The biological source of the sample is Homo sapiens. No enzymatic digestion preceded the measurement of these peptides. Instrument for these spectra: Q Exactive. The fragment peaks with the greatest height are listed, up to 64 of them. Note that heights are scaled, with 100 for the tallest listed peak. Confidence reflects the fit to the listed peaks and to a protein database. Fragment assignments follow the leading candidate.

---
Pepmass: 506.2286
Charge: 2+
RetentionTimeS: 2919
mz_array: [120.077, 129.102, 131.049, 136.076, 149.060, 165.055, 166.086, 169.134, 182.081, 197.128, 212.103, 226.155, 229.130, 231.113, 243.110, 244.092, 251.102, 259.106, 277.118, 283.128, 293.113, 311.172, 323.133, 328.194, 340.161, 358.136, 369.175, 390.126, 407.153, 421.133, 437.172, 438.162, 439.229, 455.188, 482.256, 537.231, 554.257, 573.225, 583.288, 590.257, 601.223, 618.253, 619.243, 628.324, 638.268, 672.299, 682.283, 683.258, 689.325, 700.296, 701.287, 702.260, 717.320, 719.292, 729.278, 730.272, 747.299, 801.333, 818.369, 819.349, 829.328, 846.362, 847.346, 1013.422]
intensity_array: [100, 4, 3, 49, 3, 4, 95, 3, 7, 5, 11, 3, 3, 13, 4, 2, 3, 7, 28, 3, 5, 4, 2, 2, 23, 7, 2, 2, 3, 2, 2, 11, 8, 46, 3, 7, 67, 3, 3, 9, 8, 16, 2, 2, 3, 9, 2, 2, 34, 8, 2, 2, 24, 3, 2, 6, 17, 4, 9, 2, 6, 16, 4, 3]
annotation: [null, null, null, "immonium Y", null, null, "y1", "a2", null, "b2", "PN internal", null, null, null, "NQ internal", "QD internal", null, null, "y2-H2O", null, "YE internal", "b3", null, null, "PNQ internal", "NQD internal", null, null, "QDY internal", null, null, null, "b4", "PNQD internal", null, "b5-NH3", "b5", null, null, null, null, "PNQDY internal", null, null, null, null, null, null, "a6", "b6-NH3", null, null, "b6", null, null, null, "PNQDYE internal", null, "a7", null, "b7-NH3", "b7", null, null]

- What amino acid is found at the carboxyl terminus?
  F (phenylalanine).

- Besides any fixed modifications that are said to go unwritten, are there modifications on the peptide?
  Modifications to report: none.

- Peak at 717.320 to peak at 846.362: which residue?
  The gap is 129.042, which matches glutamate (E), residue mass 129.043.

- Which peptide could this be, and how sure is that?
  VPNQDYEF
Confidence: confident

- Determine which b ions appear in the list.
  b2, b3, b4, b5, b6 and b7.

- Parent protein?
  Leucine-rich repeat and WD repeat-containing protein 1 (LRWD1, Q9UFC0), residues 424 to 431.

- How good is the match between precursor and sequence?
  Referenced to the computed m/z of 506.2245, the error is +8.0 ppm.

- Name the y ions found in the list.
  y1.